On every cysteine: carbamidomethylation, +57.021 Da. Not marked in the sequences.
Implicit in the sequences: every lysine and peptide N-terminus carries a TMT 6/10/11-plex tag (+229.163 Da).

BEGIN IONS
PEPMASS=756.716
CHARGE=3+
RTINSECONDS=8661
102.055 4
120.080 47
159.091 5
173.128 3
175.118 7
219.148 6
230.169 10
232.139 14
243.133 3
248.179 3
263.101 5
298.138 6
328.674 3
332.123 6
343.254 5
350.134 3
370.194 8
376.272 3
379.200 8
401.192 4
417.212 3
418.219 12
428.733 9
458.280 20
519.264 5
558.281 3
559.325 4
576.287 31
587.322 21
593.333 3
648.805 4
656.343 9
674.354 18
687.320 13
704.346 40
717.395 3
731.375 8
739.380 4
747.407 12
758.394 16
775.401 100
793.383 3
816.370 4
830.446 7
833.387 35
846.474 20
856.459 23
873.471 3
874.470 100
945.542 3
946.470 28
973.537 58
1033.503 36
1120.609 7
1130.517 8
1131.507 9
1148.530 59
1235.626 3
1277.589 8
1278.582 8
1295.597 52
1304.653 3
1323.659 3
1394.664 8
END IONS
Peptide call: LDESTVVFN[Deamidated]SLEQGTWGR (confidence 99%)
Monoisotopic mass: 2267.1273 Da
Species: Felis catus
Order not shown by the fragments: none
Fragment annotation:
775.401	b(5)
874.470	b(6)
1148.530	y(10)
973.537	b(7)
1295.597	y(11)
120.080	imm F
704.346	y(6)
1033.503	y(9)
833.387	y(7)
576.287	y(5)
946.470	y(8)
856.459	b(6)-H2O
587.322	b(3)
458.280	b(2)
846.474	a(6)
674.354	b(4)
232.139	y(2)
687.320	y(6)-NH3
418.219	y(3)
747.407	a(5)
230.169	cleaved tag
1131.507	y(10)-NH3
656.343	b(4)-H2O
1278.582	y(11)-NH3
1130.517	y(10)-H2O
1394.664	y(12)
1277.589	y(11)-H2O
175.118	y(1)
1120.609	b(8)
332.123	int(FN[Deamidated]S-H2O)
343.254	b(1)
519.264	y(4)
159.091	imm W
263.101	int(FN[Deamidated])
559.325	a(3)
102.055	imm E
401.192	y(3)-NH3
1235.626	b(9)
945.542	a(7)
350.134	int(FN[Deamidated]S)
1304.653	b(10)-H2O
243.133	int(LE)
558.281	y(5)-H2O

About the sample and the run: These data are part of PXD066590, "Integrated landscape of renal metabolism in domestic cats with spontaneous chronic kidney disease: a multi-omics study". The biological source of the sample is Felis catus. Peptides were produced with trypsin as the protease. Which instrument? Orbitrap Fusion Lumos.